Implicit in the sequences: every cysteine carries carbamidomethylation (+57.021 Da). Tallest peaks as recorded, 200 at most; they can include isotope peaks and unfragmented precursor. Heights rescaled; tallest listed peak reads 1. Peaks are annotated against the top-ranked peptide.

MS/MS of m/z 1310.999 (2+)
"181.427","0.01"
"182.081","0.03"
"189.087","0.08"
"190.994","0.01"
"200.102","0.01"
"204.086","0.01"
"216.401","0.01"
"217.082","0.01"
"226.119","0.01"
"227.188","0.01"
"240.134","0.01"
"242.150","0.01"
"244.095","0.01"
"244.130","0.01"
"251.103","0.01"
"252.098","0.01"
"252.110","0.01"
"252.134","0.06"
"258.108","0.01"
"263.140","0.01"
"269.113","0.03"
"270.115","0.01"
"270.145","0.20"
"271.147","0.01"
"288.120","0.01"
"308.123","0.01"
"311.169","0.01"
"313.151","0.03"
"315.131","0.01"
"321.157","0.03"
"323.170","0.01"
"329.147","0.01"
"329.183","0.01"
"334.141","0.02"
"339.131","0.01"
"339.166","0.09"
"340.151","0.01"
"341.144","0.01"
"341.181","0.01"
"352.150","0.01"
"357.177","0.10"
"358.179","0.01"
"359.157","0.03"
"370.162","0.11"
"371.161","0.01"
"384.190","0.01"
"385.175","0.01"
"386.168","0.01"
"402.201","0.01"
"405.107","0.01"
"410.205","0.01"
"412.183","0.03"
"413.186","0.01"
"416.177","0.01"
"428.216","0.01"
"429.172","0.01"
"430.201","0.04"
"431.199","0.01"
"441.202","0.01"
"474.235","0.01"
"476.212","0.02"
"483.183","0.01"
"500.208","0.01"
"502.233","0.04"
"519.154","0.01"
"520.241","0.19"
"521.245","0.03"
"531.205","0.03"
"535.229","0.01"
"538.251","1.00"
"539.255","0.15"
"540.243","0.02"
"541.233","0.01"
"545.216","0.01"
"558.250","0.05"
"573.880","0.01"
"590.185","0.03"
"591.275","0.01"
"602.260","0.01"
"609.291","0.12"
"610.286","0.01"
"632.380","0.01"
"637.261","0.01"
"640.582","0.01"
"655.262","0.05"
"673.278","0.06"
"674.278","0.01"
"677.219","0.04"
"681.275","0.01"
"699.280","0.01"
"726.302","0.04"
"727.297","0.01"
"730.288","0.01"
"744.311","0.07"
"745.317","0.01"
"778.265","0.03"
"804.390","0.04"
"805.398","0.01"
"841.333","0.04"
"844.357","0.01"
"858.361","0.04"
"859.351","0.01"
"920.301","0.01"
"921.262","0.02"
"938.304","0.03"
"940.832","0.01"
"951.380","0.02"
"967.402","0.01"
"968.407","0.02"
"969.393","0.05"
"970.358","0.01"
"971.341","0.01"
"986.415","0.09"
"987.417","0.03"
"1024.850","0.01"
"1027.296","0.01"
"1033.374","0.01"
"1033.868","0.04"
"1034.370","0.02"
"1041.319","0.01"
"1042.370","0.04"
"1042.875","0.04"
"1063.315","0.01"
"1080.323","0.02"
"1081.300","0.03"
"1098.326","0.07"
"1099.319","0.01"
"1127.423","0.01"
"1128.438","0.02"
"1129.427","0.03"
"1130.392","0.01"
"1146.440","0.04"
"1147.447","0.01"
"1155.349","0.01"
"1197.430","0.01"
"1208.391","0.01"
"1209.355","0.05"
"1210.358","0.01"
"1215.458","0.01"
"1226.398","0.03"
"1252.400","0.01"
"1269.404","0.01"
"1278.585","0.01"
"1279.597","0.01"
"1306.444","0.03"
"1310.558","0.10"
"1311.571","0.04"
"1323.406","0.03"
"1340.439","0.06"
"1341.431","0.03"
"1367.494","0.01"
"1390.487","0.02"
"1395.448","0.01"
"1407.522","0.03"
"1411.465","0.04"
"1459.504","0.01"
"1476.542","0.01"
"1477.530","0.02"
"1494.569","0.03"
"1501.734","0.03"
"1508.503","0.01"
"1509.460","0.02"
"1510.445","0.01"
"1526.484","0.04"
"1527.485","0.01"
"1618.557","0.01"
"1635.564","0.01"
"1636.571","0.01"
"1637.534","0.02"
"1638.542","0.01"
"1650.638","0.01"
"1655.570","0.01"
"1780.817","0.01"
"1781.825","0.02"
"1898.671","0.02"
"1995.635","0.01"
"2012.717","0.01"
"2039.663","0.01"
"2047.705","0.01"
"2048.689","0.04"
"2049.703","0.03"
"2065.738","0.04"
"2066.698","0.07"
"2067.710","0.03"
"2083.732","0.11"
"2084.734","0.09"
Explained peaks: 182.08 = y1, 189.09 = internal TS, 200.10 = internal AQ, 217.08 = internal TD, 226.12 = b3-H2O, 240.13 = internal APA, 244.10 = internal QD, 244.13 = b3, 251.10 = y2-H2O, 252.13 = internal PAT-H2O, 269.11 = y2, 270.12 = y2 isotope, 270.15 = internal PAT, 271.15 = internal PAT isotope, 288.12 = internal ATD, 315.13 = internal DAQ, 341.14 = b4-H2O, 341.18 = internal APAT, 352.15 = y3-H2O, 357.18 = internal PATS, 358.18 = internal PATS isotope, 359.16 = b4, 370.16 = y3, 371.16 = y3 isotope, 386.17 = internal AQDA, 402.20 = a5, 405.11 = internal CED, 412.18 = b5-H2O, 413.19 = b5-H2O isotope, 416.18 = internal TDAQ, 429.17 = internal QDAN, 430.20 = b5, 441.20 = y4, 519.15 = internal CEDN, 520.24 = y5-H2O, 521.25 = y5-H2O isotope, 538.25 = y5, 539.26 = y5 isotope, 540.24 = b6-H2O, 541.23 = b6-NH3, 558.25 = b6, 591.28 = y6-H2O, 609.29 = y6, 655.26 = b7-H2O, 673.28 = b7, 674.28 = b7 isotope, 726.30 = b8-H2O, 744.31 = b8, 745.32 = b8 isotope, 841.33 = b9-NH3, 858.36 = b9, 967.40 = y9, 968.41 = b10-H2O, 969.39 = b10-NH3, 986.42 = b10, 987.42 = b10 isotope, 1127.42 = y10, 1128.44 = b11-H2O, 1129.43 = b11-NH3, 1146.44 = b11, 1147.45 = b11 isotope, 1197.43 = y11-NH3, 1390.49 = b13-NH3, 1407.52 = b13, 1476.54 = b14-H2O, 1477.53 = b14-NH3, 1494.57 = b14, 1618.56 = y14-NH3, 1635.56 = y14, 1636.57 = b15-H2O, 1637.53 = b15-NH3, 1638.54 = b15-NH3 isotope, 1898.67 = b17, 2012.72 = b18, 2065.74 = b19-H2O, 2066.70 = b19-NH3, 2067.71 = b19-NH3 isotope, 2083.73 = b19, 2084.73 = b19 isotope
Candidates: {"AATDAQDANQCCTSCEDNAPATSY": "99%"}
PTMs: only the fixed ones; Elemental formula: C100H153N31O46S3; Calculated monoisotopic mass: 2619.9748 Da; Share of listed intensity explained: 66%; Protein match: Transcription intermediary factor 1-beta (TRIM28, Q13263); Residues: 142-165; Taxon: Homo sapiens; Measured neutral mass: 2619.983 Da

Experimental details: This sample is of Homo sapiens origin. The sample: run type: fraction series; material: cell lysate tryptic digest; method: 2D SCX-RP UHPLC-MS/MS, short gradients; fraction: SCX flow-through. These are HCD spectra.